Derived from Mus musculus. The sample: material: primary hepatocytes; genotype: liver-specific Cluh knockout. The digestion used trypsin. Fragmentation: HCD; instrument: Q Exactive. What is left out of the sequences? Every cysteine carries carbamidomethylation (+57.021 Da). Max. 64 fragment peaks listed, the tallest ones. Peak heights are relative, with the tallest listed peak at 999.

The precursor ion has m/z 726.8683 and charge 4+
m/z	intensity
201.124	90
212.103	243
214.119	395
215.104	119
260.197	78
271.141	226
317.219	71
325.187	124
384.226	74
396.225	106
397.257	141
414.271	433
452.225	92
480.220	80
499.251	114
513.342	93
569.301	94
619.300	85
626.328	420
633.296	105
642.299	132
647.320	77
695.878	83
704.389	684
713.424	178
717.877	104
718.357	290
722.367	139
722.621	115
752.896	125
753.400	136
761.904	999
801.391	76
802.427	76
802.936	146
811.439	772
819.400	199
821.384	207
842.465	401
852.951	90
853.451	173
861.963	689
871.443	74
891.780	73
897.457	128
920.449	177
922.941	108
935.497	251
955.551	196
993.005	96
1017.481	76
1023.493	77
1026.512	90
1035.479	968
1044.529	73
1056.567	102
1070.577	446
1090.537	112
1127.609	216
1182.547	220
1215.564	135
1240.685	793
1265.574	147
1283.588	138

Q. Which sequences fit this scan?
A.
1. DVFREATTDFTVDSRPLTQVGGDHIK	almost certain, 99%

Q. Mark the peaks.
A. 260.197 [y2]; 397.257 [y3]; 569.301 [y5]; 626.328 [y6]; 853.451 [y8]; 704.389 [y13^2+]; 761.904 [y14^2+]; 811.439 [y15^2+]; 861.963 [y16^2+]; 935.497 [y17^2+]; 993.005 [y18^2+]; 897.457 [y24^3+]; 215.104 [b2]; 647.320 [b5]; 718.357 [b6]; 819.400 [b7]; 920.449 [b8]; 1035.479 [b9]; 1182.547 [b10]; 1283.588 [b11]; 642.299 [b11^2+]; 1026.512 [b18^2+]; 1090.537 [b19^2+]; 695.878 [y13-NH3^2+]; 752.896 [y14-H2O^2+]; 802.427 [y15-H2O^2+]; 852.951 [y16-H2O^2+]; 801.391 [b7-H2O]; 1265.574 [b11-H2O]; 633.296 [b11-H2O^2+]; 722.367 [precursor-H2O^4+]; 722.621 [precursor-NH3^4+]; 201.124 [TV internal]; 753.400 [y14-H2O^2+ isotope]
Further peaks fit a co-eluting peptide: NVGLDIEAEVPAVK (2+), giving 214.119 [b2]; 271.141 [b3]; 317.219 [y3]; 384.226 [b4]; 414.271 [y4]; 499.251 [b5]; 513.342 [y5]; 713.424 [y7]; 842.465 [y8]; 955.551 [y9]; 1070.577 [y10]; 1240.685 [y12]